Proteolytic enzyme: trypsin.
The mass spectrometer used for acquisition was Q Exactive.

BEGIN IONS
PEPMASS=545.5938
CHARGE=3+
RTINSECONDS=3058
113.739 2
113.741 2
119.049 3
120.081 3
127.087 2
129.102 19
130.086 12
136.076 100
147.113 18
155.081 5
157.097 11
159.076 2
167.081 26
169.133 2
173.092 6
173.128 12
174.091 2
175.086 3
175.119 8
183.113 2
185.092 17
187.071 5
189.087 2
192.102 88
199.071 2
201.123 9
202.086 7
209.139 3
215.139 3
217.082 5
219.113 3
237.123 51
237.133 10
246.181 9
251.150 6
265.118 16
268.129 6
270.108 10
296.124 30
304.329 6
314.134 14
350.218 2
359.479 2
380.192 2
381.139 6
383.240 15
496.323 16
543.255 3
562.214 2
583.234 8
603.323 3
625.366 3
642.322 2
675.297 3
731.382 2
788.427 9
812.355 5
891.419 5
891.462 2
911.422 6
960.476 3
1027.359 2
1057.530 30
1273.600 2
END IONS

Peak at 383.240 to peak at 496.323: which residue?
That is a gap of 113.083, so it matches leucine or isoleucine (L/I) (residue mass 113.084).

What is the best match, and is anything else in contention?
1) YTPSEPGDYEIHVK	99%

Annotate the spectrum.
internal-PG-CO 127.087
y1-H2O 129.102
y1-NH3 130.086
Y immonium 136.076
y1 147.113
internal-PG 155.081
internal-PS-CO 157.097
internal-PS-H2O 167.081
internal-PS 185.092
internal-SE-CO 189.087
internal-SE-H2O 199.071
internal-HV-CO 209.139
internal-SE 217.082
a2 237.123
internal-HV 237.133
y2 246.181
internal-IH 251.150
b2 265.118
internal-PGD 270.108
internal-PSE-H2O 296.124
internal-PSE 314.134
internal-IHV 350.218
internal-EIH 380.192
y3 383.240
y4 496.323
internal-YEIH 543.255
internal-PGDYE 562.214
internal-PSEPGD 583.234
y5 625.366
b6 675.297
y6 788.427
y8 960.476
y9 1057.530
y11 1273.600

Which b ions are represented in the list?
b2 and b6.

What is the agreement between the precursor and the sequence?
Error -1.7 ppm vs. calculated m/z 545.5947.

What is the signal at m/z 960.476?
m/z 960.476 is identified as y8, representing the last 8 residues (GDYEIHVK), charge 1+.